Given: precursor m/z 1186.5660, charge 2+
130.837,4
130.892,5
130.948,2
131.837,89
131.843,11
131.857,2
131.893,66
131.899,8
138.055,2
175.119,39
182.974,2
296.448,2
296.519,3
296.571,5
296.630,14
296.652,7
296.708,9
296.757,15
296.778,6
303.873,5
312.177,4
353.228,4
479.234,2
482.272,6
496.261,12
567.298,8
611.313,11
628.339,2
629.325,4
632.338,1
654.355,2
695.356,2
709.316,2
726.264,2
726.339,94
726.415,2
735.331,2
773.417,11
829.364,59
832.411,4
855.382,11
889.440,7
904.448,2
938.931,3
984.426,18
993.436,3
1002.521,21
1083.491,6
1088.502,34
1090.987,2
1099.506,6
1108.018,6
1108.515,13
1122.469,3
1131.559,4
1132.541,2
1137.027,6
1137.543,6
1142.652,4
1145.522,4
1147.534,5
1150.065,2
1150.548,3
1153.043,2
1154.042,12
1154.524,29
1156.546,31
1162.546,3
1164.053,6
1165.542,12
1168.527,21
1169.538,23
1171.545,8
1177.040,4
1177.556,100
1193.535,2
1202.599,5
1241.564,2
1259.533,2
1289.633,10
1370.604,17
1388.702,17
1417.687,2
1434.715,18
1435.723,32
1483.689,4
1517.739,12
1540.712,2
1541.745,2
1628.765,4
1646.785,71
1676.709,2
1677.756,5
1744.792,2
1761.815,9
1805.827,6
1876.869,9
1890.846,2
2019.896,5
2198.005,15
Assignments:
175.119: y1+ +R
312.177: y2+ +H
496.261: y4+ +PS
567.298: y5+ +A
695.356: y6+ +Q
832.411: y7+ +H
889.440: y8+ +G
1002.521: y9+ +L
1131.559: y10+ +E
1202.599: y11+ +A
1289.633: y12+ +S
1388.702: y13+ +V
1517.739: y14+ +E
1646.785: y15+ +E
1761.815: y16+ +D
1890.846: y17+ +E
2019.896: y18+ +E
1088.502: y19++ +R
1137.027: y20++ +P
353.228: b3+ +VPR
482.272: b4+ +E
611.313: b5+ +E
726.339: b6+ +D
855.382: b7+ +E
984.426: b8+ +E
1083.491: b9+ +V
1241.564: b11+ +SA
1370.604: b12+ +E
1483.689: b13+ +L
1540.712: b14+ +G
1677.756: b15+ +H
1805.827: b16+ +Q
1876.869: b17+ +A
938.931: b17++
2198.005: b20+ +PSH
1099.506: b20++
479.234: y4-NH3+
1628.765: y15-H2O+
1744.792: y16-NH3+
709.316: b6-NH3+
1090.987: b20-NH3++
1177.556: precursor-H2O++
Match: VPREEDEEVSAELGHQAPSHR [confident]
Modified residues: none | Elemental formula: C98H154N32O37 | Theoretical neutral mass: 2371.1153 Da | Error: +0.9 ppm | Explained intensity: 50% | Bonds covered: 19 of 20 | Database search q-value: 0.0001 | From protein: Sarcoplasmic reticulum histidine-rich calcium-binding protein (HRC, P23327) | Location: 422-442 | Observed mass: 2371.117 Da | Order not shown by the fragments: P18-S19

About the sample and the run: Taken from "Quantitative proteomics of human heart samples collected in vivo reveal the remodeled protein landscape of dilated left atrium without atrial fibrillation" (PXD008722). Organism(s): Homo sapiens. Sample conditions: material: right atrium biopsy; clinical group: mitral valve regurgitation; fraction: 9. Proteins were proteolysed with trypsin. Acquisition: HCD on Q Exactive.